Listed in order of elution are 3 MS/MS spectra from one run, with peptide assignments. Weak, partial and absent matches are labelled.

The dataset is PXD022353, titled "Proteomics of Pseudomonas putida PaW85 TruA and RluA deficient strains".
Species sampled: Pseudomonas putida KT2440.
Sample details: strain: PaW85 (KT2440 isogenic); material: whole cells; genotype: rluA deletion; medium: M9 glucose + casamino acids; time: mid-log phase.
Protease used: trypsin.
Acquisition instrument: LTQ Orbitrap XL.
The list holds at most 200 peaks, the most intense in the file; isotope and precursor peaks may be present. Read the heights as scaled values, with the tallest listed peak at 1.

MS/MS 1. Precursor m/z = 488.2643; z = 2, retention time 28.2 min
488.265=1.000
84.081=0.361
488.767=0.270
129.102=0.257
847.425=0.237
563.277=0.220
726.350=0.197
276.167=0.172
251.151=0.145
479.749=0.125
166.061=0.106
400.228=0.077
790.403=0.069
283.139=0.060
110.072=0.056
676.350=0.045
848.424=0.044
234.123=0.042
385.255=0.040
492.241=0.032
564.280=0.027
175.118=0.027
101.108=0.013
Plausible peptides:
1. KGNIASETR (confidence 99%)
Elemental formula: C39H70N14O15 | Calculated monoisotopic mass: 974.5145 Da | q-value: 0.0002 | From protein: Dihydroorotase-like protein (pyrC', Q88D29)
Labelled peaks: 175.118 (y1); 276.167 (y2); 492.241 (y4); 563.277 (y5); 790.403 (y7); 847.425 (y8); 283.139 (b3-NH3); 101.108 (a1); 479.749 (p-NH3^2+); 488.265 (p^2+); 84.081 (imm. K-NH3); 488.767 (p^2+ iso1); 564.280 (y5 iso1); 848.424 (y8 iso1)

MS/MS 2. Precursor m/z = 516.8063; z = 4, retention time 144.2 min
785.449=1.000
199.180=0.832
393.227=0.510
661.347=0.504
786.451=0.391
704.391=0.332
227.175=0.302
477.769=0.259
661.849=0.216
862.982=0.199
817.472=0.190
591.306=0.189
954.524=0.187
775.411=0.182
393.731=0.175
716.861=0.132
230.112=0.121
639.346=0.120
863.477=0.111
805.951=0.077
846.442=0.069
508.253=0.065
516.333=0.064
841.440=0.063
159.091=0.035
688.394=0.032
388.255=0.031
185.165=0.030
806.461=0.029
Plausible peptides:
1. ILLNNEELKLVPGKDGALK (confidence 90%)
Elemental formula: C93H162N24O28 | Calculated monoisotopic mass: 2063.1990 Da | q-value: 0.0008 | From protein: Histidine lysine / arginine / ornithine ABC transporter-ATP binding subunit (hisP, Q88EI0)
Labelled peaks: 388.255 (y4); 688.394 (y7); 785.449 (y8); 393.227 (y8^2+); 805.951 (y15^2+); 862.982 (y16^2+); 227.175 (b2); 199.180 (a2); 393.731 (y8^2+ iso1); 786.451 (y8 iso1); 863.477 (y16^2+ iso1)

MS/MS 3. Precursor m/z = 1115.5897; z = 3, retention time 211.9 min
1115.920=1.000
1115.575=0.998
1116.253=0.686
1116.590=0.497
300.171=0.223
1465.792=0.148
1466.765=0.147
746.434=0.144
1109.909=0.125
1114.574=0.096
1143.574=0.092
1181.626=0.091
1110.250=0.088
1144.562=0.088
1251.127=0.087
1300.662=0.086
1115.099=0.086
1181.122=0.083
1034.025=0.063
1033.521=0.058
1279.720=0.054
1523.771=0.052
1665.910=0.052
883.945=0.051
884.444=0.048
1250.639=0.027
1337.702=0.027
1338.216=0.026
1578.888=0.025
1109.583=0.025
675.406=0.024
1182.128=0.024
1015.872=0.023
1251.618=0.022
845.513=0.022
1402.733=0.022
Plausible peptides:
1. LWLEEGGAKPAFVSGHSLGEYSALVAAGSISLK (confidence 65%)
2. LWLEEGGAKPAFVSGHSLGEYSALVAAGSLSLK (confidence 20%)
I/L variants: identical fragment masses.
Labelled peaks (best match): 675.406 (y7); 746.434 (y8); 845.513 (y9); 1279.720 (y13); 1465.792 (y15); 1578.888 (y16); 1665.910 (y17); 1181.122 (y24^2+); 1337.702 (y28^2+); 1466.765 (y30^2+); 1015.872 (y31^3+); 300.171 (b2); 883.945 (b17^2+); 1033.521 (b20^2+); 1250.639 (b24^2+); 1109.583 (p-H2O^3+); 1109.909 (p-NH3^3+); 884.444 (b17^2+ iso1); 1034.025 (b20^2+ iso1); 1110.250 (p-NH3^3+ iso1); 1181.626 (y24^2+ iso1); 1182.128 (y24^2+ iso2)